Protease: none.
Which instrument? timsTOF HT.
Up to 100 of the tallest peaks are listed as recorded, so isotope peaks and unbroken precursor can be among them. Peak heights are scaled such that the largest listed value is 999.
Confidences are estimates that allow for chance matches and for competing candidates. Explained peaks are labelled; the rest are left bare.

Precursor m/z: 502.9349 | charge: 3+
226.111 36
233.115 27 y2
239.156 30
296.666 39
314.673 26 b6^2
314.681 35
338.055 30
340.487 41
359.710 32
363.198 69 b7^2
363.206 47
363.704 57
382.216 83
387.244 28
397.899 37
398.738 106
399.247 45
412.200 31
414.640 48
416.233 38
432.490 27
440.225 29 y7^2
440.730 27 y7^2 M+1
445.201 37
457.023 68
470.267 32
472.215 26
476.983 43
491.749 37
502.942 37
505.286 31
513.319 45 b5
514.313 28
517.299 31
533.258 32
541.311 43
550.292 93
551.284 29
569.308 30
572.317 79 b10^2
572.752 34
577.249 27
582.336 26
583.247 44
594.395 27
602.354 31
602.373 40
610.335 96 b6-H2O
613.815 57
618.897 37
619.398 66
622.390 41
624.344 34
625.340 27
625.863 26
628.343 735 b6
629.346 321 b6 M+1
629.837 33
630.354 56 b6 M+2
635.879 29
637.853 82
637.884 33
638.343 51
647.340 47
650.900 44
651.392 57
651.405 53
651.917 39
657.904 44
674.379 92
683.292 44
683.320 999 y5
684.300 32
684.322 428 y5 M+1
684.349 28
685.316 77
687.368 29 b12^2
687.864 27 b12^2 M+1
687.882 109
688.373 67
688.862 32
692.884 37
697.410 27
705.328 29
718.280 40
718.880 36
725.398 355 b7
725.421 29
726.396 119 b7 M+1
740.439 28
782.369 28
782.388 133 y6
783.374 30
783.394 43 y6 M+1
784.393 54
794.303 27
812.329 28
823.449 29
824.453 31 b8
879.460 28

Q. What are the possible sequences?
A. SLRVGDPVYRMVD [very strong]

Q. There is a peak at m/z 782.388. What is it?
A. Peak at m/z 782.388, assigned y6: the last 6 residues (VYRMVD), charge 1+.